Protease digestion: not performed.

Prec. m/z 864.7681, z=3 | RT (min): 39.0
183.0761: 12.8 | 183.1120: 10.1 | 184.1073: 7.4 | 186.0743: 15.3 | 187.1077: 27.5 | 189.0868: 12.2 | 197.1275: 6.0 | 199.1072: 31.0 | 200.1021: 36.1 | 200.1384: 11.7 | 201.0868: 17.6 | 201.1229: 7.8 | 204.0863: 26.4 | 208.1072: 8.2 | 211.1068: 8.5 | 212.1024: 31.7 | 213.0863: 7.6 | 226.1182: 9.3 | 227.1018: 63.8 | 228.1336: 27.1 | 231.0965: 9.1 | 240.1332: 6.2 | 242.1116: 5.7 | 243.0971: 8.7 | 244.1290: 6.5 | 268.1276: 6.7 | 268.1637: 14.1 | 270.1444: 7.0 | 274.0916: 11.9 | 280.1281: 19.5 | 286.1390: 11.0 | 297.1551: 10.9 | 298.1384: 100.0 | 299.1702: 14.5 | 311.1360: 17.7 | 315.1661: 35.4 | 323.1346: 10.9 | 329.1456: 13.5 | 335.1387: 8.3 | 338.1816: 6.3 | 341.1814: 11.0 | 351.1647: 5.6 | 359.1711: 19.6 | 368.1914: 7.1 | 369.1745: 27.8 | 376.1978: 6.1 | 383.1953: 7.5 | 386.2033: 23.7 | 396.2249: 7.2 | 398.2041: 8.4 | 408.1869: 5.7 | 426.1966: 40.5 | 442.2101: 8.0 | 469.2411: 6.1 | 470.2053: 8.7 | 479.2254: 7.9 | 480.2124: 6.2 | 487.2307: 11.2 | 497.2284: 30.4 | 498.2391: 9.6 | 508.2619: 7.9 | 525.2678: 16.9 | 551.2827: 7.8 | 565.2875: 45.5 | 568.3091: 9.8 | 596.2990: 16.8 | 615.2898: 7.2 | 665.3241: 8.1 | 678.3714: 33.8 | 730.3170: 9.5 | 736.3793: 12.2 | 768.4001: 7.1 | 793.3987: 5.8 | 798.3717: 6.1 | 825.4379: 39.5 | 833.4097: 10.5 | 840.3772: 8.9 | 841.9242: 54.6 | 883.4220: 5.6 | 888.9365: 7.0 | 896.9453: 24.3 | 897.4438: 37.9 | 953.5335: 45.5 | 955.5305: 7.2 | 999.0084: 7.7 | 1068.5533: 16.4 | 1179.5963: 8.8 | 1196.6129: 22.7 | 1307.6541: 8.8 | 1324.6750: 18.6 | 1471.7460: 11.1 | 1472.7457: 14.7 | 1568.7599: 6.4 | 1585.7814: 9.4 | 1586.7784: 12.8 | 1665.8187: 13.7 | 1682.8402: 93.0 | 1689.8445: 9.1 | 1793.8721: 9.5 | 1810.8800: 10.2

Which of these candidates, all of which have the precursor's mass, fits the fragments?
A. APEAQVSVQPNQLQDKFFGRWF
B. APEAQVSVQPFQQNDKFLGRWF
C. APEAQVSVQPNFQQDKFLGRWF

Option C: APEAQVSVQPNFQQDKFLGRWF.

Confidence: confident
Peak labels:
183.0761 → int(EA-H2O)
184.1073 → int(PN-CO)
187.1077 → int(VS)
199.1072 → int(PE-CO)
200.1021 → int(AQ)
200.1384 → int(QV-CO)
201.0868 → int(EA)
212.1024 → int(PN)
226.1182 → int(QP)
227.1018 → int(PE)
228.1336 → int(QV)
244.1290 → int(DK)
270.1444 → a3
280.1281 → b3-H2O
297.1551 → int(QVS-H2O)
298.1384 → b3
299.1702 → int(AQV)
311.1360 → int(EAQ-H2O)
315.1661 → int(QVS)
329.1456 → int(EAQ)
341.1814 → a4
351.1647 → b4-H2O
359.1711 → int(PNF)
369.1745 → b4
386.2033 → int(AQVS)
426.1966 → int(PEAQ)
469.2411 → a5
479.2254 → b5-H2O
480.2124 → b5-NH3
487.2307 → int(QPNF)
497.2284 → b5
508.2619 → y3
525.2678 → int(PEAQV)
565.2875 → y4
568.3091 → a6
596.2990 → b6
615.2898 → int(PNFQQ)
665.3241 → b7-H2O
678.3714 → y5
730.3170 → int(PNFQQD)
736.3793 → y11^2
793.3987 → y12^2
825.4379 → y6
833.4097 → y13-NH3^2
841.9242 → y13^2
896.9453 → y14-H2O^2
897.4438 → y14-NH3^2
953.5335 → y7
999.0084 → y16^2
1068.5533 → y8
1179.5963 → y9-NH3
1196.6129 → y9
1307.6541 → y10-NH3
1324.6750 → y10
1471.7460 → y11
1472.7457 → y11 13C
1568.7599 → y12-NH3
1585.7814 → y12
1586.7784 → y12 13C
1665.8187 → y13-NH3
1682.8402 → y13
1793.8721 → y14-NH3
1810.8800 → y14